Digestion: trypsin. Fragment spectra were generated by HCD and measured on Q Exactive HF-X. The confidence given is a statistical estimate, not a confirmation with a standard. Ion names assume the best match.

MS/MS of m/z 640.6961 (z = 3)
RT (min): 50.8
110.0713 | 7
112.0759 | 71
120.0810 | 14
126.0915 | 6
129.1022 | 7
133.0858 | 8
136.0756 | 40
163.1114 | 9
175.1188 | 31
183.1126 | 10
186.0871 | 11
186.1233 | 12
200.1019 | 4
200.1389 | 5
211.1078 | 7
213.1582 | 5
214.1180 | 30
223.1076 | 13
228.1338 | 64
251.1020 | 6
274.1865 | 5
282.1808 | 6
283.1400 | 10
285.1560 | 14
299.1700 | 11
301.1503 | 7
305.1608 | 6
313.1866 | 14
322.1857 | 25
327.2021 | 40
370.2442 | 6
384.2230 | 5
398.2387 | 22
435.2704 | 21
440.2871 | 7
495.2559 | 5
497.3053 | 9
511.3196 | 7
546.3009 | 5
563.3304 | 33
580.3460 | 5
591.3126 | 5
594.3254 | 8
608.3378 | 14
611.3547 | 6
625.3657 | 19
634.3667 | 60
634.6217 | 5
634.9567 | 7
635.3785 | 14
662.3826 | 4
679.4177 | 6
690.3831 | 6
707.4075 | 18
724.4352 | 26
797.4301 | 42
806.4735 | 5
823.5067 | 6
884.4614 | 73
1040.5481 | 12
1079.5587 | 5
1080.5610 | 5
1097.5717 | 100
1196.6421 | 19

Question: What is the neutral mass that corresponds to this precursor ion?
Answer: 1919.066 Da, from (m/z − 1.00728) × 3.

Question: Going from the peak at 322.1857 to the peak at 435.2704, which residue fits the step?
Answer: gap=113.0847; residue=leucine or isoleucine (L/I); residue mass=113.0841

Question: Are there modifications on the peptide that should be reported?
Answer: Yes, the peptide has formylation on K10.

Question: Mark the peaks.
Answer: 120.08 imm(F); 136.08 imm(Y); 175.12 y1; 186.09 int AN; 186.12 int NV-CO; 200.10 int AQ; 200.14 a2; 211.11 b2-NH3; 213.16 int VL; 214.12 int NV; 223.11 int SY-CO; 228.13 b2; 251.10 int SY; 283.14 int GK(+27.99)S-H2O; 285.16 int ANV; 299.17 int LAN; 301.15 int GK(+27.99)S; 305.16 y2-NH3; 313.19 int NVV; 322.19 y2; 327.20 b3; 384.22 int ANVV; 398.24 int NVLA; 435.27 y3; 440.29 b4; 511.32 b5; 546.30 y4-NH3; 563.33 y4; 608.34 b6-NH3; 625.37 b6; 634.37 y5; 707.41 b7-NH3; 724.44 b7; 797.43 y6; 806.47 b8-NH3; 823.51 b8; 884.46 y7; 1040.55 y8; 1079.56 y9-H2O; 1080.56 y9-H2O+i; 1097.57 y9; 1196.64 y10

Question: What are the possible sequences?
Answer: LNVLANVVGK(+27.99)SYAQIFR (0.90)